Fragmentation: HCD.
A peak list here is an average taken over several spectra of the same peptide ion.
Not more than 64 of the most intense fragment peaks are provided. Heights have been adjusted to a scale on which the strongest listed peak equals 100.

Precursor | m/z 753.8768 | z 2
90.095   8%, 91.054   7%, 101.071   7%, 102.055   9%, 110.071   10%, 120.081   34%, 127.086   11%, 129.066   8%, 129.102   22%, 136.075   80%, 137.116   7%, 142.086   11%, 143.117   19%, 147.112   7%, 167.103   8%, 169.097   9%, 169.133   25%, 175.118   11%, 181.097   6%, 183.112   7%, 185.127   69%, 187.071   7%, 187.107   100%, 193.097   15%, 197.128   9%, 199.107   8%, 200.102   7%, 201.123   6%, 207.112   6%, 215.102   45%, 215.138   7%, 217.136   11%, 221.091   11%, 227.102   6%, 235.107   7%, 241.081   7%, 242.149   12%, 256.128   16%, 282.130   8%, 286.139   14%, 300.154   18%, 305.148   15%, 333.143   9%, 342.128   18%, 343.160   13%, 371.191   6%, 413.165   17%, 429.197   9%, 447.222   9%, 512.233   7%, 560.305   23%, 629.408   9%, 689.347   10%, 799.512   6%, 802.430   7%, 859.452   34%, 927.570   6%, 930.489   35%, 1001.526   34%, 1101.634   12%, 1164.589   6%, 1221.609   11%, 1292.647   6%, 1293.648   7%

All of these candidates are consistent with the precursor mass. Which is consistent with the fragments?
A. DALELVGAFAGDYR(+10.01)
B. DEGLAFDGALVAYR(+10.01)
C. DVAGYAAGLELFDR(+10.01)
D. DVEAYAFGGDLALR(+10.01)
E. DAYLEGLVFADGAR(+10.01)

C (DVAGYAAGLELFDR(+10.01)).

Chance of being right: 99%
Annotated peaks: {"185.13": "y1", "300.15": "y2", "447.22": "y3", "560.31": "y4", "689.35": "y5", "802.43": "y6", "859.45": "y7", "930.49": "y8", "1001.53": "y9", "1164.59": "y10", "1221.61": "y11", "1292.65": "y12", "215.10": "b2", "286.14": "b3", "343.16": "b4", "187.11": "a2", "101.07": "internal-AG-CO", "129.07": "internal-AG", "193.10": "internal-GY-CO", "200.10": "internal-AAG", "207.11": "internal-YA-CO", "221.09": "internal-GY", "235.11": "internal-YA", "242.15": "internal-AGL", "371.19": "internal-AGLE", "102.06": "immonium E", "120.08": "immonium F", "136.08": "immonium Y", "1293.65": "y12+i"}